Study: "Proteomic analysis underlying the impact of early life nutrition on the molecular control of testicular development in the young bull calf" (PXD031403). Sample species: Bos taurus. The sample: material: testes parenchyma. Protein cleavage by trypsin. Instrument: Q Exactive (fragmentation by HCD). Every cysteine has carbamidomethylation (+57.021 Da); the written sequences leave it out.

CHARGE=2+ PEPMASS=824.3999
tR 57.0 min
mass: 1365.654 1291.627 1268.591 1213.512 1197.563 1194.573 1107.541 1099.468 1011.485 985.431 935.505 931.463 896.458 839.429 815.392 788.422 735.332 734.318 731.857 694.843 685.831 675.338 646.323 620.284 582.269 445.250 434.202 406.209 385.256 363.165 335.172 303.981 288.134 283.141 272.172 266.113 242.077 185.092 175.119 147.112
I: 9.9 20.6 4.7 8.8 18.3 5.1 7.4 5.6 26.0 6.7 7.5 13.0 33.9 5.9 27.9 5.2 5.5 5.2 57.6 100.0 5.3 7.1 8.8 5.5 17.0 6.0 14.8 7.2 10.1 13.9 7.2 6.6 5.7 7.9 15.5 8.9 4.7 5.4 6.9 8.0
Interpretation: QGPPAWDGPNQDLPR
Conf.: very strong
Theoretical neutral mass: 1646.7801 Da | Precursor error: +3.1 ppm | Matched intensity: 50% | Source protein: CUE domain-containing protein 2 (CUEDC2, Q3ZBN4) | Organism: Bos taurus | Neutral mass: 1646.785 Da | Residues whose order the peaks leave open: Q1-G2, P9-D12
Annotation:
* 175.119 = y1
* 272.172 = y2
* 385.256 = y3
* 839.429 = y7
* 896.458 = y8
* 1011.485 = y9
* 1197.563 = y10
* 1268.591 = y11
* 1365.654 = y12
* 731.857 = y13²⁺
* 283.141 = b3
* 266.113 = b3-NH3
* 363.165 = b4-NH3
* 434.202 = b5-NH3
* 620.284 = b6-NH3
* 734.318 = b7-H2O
* 815.392 = prec-H2O²⁺